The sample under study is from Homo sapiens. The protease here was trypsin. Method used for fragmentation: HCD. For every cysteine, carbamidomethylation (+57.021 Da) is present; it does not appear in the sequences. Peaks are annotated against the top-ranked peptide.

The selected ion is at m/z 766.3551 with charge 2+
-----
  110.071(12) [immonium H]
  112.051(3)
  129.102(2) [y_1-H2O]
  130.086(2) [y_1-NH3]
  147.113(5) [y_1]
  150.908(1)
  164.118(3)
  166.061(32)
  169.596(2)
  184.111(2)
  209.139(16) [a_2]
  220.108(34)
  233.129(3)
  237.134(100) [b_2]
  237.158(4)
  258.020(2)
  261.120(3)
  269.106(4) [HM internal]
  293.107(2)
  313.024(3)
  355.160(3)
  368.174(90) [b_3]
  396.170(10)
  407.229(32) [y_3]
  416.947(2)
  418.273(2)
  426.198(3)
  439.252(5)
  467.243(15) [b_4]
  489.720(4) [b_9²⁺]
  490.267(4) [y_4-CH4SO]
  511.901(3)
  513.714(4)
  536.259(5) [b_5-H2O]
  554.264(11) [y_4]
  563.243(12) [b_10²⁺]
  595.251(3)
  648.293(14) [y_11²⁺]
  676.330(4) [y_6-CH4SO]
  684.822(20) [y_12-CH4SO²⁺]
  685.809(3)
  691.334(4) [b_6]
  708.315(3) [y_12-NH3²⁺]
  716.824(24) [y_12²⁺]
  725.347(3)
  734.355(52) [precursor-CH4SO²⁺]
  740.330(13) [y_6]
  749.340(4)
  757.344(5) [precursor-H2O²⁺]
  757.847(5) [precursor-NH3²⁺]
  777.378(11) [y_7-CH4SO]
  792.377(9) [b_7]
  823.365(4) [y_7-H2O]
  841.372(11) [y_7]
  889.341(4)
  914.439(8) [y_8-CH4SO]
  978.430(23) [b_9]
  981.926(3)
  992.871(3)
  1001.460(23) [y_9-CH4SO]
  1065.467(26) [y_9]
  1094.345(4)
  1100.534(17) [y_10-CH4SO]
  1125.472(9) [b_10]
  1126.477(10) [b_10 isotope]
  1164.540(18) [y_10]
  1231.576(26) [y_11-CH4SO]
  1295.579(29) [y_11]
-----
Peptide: VHMVSHTGEM(ox)PYK
Estimated probability: 99%
Modified residues: oxidation on M10 | Elemental formula: C66H102N18O20S2 | Calculated monoisotopic mass: 1530.6959 Da | Precursor error: -0.2 ppm | Matched intensity: 82% | Backbone bonds with an ion: 9 of 12 | Precursor neutral mass: 1530.696 Da | Residues whose order the peaks leave open: S5-H6, G8-E9, P11-Y12